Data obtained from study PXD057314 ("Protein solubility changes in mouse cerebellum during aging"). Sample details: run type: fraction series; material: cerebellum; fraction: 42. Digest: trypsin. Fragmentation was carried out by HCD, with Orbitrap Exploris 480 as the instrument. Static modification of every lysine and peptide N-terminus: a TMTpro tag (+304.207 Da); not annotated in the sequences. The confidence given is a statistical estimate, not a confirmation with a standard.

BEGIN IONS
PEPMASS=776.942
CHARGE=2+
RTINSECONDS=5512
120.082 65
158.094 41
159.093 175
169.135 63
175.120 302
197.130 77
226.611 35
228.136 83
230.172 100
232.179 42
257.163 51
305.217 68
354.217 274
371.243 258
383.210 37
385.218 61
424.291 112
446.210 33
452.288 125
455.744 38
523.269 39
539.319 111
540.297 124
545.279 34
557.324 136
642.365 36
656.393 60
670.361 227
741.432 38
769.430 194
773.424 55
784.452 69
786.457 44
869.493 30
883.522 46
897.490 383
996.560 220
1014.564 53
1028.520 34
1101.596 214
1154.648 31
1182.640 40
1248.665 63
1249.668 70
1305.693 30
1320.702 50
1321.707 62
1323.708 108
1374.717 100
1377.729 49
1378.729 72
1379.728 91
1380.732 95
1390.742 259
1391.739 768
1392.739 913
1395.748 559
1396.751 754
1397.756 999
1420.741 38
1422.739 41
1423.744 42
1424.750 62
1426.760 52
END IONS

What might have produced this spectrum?
FSMVQVWPVR
Conf.: 0.99

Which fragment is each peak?
120.08  immonium F
158.09  y1-NH3
159.09  immonium W
175.12  y1
257.16  y2-NH3
305.22  cleaved tag
354.22  y3-NH3
371.24  y3
383.21  VWP internal
424.29  a1
446.21  SMVQ internal
452.29  b1
539.32  b2
540.30  y4-NH3
557.32  y4
642.37  a3
656.39  y5
670.36  b3
741.43  a4
769.43  b4
784.45  y6
869.49  a5
883.52  y7
897.49  b5
996.56  b6
1014.56  y8
1101.60  y9
1154.65  a7
1182.64  b7

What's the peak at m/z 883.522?
The peak at m/z 883.522 is y7: the last 7 residues (VQVWPVR), charge 1+.